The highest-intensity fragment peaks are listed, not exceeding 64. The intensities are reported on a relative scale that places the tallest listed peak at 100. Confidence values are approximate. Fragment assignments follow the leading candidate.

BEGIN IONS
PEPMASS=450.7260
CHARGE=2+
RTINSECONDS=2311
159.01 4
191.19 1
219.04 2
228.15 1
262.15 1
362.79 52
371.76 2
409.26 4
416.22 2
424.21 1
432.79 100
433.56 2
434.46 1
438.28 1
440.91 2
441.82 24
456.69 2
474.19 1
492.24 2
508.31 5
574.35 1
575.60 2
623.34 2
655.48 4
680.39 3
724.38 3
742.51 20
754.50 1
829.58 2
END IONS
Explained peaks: [(409.26, "y_3"), (508.31, "y_4"), (655.48, "y_5"), (742.51, "y_6"), (371.76, "y_6(2+)"), (159.01, "b_2"), (492.24, "b_5"), (724.38, "y_6-18"), (362.79, "y_6-18(2+)"), (441.82, "p-18(2+)")]
Proposed peptides:
1. ASSFVFDK (very strong)
Modified residues: none; Calculated monoisotopic mass: 899.4389 Da; Precursor error: -1.6 ppm; Share of listed intensity explained: 48%; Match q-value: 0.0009; Observed mass: 899.437 Da; Residues the ladder does not order: A1-S2, F6-K8

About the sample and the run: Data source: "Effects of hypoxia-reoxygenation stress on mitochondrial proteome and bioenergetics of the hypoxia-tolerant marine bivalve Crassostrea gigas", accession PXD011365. Taxon: Magallana gigas. Sample conditions: material: gill mitochondria. Digestion of the proteins employed trypsin. Frag. method: CID. Fragment tolerance: 0.5 m/z.